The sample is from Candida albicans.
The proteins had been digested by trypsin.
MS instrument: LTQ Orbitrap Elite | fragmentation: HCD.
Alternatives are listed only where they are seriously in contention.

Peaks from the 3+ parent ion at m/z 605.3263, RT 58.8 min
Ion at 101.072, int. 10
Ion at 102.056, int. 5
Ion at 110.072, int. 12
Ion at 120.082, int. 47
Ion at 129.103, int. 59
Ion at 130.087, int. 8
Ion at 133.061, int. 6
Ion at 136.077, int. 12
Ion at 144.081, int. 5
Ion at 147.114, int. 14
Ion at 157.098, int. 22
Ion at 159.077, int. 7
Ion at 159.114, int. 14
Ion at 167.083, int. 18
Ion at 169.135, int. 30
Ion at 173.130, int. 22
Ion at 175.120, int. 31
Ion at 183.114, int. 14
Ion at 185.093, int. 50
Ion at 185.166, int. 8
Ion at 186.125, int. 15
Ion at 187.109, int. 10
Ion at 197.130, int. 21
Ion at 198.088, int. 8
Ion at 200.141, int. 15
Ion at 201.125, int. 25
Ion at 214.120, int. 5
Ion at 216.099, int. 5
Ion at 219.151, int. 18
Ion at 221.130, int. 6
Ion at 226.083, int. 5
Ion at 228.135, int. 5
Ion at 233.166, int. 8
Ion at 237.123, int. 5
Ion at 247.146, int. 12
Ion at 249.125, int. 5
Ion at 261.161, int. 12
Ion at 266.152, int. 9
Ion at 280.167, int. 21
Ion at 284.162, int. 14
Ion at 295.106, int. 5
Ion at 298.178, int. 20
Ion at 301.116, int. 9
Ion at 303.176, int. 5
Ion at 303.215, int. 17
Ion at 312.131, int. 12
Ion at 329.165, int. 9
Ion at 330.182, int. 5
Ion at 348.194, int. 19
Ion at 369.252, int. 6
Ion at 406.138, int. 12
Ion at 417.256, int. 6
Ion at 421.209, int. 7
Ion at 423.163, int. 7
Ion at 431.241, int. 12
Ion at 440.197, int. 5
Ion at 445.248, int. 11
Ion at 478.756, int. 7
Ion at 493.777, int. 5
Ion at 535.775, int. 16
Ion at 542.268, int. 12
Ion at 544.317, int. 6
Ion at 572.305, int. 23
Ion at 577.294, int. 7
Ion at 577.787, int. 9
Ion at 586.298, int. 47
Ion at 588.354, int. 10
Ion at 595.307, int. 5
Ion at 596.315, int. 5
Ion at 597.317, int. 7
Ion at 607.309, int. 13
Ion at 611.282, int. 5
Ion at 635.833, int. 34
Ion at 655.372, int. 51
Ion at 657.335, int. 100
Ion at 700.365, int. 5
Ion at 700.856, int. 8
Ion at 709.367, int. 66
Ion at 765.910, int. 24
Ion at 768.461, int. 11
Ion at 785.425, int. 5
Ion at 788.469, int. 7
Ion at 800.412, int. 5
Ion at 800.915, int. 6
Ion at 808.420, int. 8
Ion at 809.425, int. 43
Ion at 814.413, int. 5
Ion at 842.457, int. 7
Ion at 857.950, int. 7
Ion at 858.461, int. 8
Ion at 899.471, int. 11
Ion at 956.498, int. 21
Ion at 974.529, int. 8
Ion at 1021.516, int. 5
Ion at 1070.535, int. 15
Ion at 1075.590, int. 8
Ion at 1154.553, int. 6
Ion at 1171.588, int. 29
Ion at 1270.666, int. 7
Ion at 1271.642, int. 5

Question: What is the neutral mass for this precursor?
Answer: 1812.957 Da [(m/z − 1.00728) × 3].

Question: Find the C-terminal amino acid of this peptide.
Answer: Arginine [R].

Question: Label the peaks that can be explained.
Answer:
| m/z | ion |
|---|---|
| 175.120 | y1 |
| 303.176 | y2 |
| 431.241 | y3 |
| 657.335 | y5 |
| 785.425 | y6 |
| 842.457 | y7 |
| 899.471 | y8 |
| 956.498 | y9 |
| 478.756 | y9(2+) |
| 1070.535 | y10 |
| 535.775 | y10(2+) |
| 1171.588 | y11 |
| 586.298 | y11(2+) |
| 1270.666 | y12 |
| 635.833 | y12(2+) |
| 709.367 | y13(2+) |
| 765.910 | y14(2+) |
| 809.425 | y15(2+) |
| 857.950 | y16(2+) |
| 572.305 | y16(3+) |
| 197.130 | b2 |
| 284.162 | b3 |
| 544.317 | b5 |
| 542.268 | y4-18 |
| 1154.553 | y11-17 |
| 577.294 | y11-18(2+) |
| 577.787 | y11-17(2+) |
| 700.365 | y13-18(2+) |
| 700.856 | y13-17(2+) |
| 800.915 | y15-17(2+) |
| 266.152 | b3-18 |
| 169.135 | a2 |
| 157.098 | internal PS-28 |
| 167.083 | internal PS-18 |
| 173.130 | internal SI-28 |
| 183.114 | internal SI-18 |
| 185.093 | internal PS |
| 186.125 | internal GK |
| 198.088 | internal TN-18 |
| 201.125 | internal SI |
| 216.099 | internal TN |
| 219.151 | internal FV-28 |
| 233.166 | internal IF-28 |
| 247.146 | internal FV |
| 261.161 | internal IF |
| 280.167 | internal PSI-18 |
| 298.178 | internal PSI |
| 330.182 | internal SIF-18 |
| 348.194 | internal SIF |
| 445.248 | internal PSIF |
| 101.072 | Q immonium |
| 102.056 | E immonium |
| 120.082 | F immonium |

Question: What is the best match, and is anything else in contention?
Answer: VPSIFVTNGGGKPEQQR
Reliability: firm